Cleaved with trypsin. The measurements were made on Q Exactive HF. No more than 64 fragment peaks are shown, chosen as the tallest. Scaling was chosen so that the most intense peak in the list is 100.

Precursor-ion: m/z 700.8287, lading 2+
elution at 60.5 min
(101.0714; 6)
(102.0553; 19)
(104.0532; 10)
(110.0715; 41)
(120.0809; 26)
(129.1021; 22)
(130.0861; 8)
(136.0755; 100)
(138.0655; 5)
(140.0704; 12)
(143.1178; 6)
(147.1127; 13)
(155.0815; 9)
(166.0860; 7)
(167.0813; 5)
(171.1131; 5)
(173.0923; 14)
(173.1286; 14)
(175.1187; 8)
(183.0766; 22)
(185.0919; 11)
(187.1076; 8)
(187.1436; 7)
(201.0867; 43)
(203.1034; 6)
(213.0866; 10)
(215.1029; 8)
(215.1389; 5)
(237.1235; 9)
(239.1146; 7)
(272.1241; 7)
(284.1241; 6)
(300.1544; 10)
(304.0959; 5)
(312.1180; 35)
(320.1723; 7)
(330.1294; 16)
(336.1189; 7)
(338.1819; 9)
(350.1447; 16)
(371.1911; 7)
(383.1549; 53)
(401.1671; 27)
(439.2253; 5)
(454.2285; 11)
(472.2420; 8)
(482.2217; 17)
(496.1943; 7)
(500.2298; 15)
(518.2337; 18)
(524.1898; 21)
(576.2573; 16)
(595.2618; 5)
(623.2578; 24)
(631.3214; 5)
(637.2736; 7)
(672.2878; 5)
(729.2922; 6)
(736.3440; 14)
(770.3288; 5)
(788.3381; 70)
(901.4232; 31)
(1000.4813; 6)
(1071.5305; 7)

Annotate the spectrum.
102.0553: a1, 110.0715: H immonium, 120.0809: F immonium, 143.1178: int. AV-CO, 166.0860: y1, 171.1131: int. AV, 173.0923: a2, 183.0766: b2-H2O, 185.0919: int. PD-CO, 201.0867: b2, 213.0866: int. PD, 272.1241: int. AEA, 300.1544: int. EAV, 312.1180: b3-H2O, 330.1294: b3, 350.1447: int. PDH, 371.1911: int. AEAV, 383.1549: b4-H2O, 401.1671: b4, 472.2420: a5, 482.2217: b5-H2O, 500.2298: b5, 524.1898: int. PDHC(+71.04), 576.2573: y4, 623.2578: int. PDHC(+71.04)V, 770.3288: y6-H2O, 788.3381: y6, 901.4232: y7, 1000.4813: y8, 1071.5305: y9

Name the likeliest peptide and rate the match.
EAEAVIPDHC(+71.04)VF
Certainty: very high

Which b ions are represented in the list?
b2, b3, b4 and b5.

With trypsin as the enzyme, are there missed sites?
Zero missed sites.

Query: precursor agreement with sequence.
Error in ppm: -1.0 (calculated m/z 700.8294).